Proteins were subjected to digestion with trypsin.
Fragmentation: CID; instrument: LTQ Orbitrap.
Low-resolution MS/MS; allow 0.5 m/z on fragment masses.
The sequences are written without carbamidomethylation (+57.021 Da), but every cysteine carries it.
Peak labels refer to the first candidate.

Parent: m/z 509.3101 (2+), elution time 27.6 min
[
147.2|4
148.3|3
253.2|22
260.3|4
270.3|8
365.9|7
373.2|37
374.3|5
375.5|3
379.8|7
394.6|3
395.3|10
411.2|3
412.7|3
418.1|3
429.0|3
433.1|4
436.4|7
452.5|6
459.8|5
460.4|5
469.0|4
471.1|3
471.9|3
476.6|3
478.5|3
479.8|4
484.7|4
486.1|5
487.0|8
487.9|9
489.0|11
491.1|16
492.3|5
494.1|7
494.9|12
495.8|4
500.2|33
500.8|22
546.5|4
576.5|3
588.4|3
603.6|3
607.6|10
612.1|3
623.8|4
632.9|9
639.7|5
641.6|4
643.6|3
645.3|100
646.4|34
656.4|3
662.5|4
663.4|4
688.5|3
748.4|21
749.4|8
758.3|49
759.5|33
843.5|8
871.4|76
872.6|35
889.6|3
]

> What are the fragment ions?
y1 (147.2) | b2-17 (253.2) | y2 (260.3) | b2 (270.3) | y3 (373.2) | y3 isotope (374.3) | parent-18(2+) (500.2) | b5 (645.3) | b5 isotope (646.4) | y6 (748.4) | y6 isotope (749.4) | b6 (758.3) | a7 (843.5) | b7 (871.4)

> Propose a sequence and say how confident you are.
LRPYDIIK - confident